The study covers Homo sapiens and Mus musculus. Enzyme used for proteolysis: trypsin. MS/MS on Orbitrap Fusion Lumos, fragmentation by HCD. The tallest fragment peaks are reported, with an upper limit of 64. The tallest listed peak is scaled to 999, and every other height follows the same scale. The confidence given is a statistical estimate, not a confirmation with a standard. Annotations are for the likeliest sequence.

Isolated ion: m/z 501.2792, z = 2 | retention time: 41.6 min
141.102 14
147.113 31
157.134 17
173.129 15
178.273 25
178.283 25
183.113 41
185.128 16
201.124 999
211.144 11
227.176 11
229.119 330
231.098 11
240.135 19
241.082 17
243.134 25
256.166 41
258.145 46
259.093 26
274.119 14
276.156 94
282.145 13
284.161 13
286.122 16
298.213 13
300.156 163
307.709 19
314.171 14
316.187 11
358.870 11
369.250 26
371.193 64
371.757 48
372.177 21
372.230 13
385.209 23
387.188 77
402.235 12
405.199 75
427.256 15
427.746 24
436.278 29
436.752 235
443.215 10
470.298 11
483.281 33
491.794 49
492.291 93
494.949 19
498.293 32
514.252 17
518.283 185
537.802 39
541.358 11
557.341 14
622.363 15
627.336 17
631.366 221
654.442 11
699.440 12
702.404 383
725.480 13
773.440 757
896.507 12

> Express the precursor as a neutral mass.
First m/z − 1.00728, then × 2: 1000.544 Da.

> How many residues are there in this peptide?
9 residues long.

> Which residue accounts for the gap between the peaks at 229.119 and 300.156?
The spacing of 71.037 matches alanine (A), whose residue mass is 71.037.

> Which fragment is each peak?
147.11 y_1, 157.13 internal LA-CO, 185.13 internal LA, 201.12 a_2, 227.18 internal IL, 229.12 b_2, 231.10 internal EE-CO, 241.08 internal EE-H2O, 243.13 internal LE, 256.17 internal LAA, 258.15 y_2-H2O, 259.09 internal EE, 276.16 y_2, 282.15 b_3-H2O, 298.21 internal AIL, 300.16 b_3, 316.19 y_5^2, 369.25 internal LAAI, 371.19 b_4, 372.18 internal LEE, 387.19 y_3-H2O, 405.20 y_3, 427.26 internal AILE, 518.28 y_4, 631.37 y_5, 702.40 y_6, 773.44 y_7

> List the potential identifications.
DLAAILEEK - 99%

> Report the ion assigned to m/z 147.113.
The ion y_1 gives the peak at m/z 147.113; it corresponds to the last residue (K), charge 1+.

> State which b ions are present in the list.
b2, b3 and b4.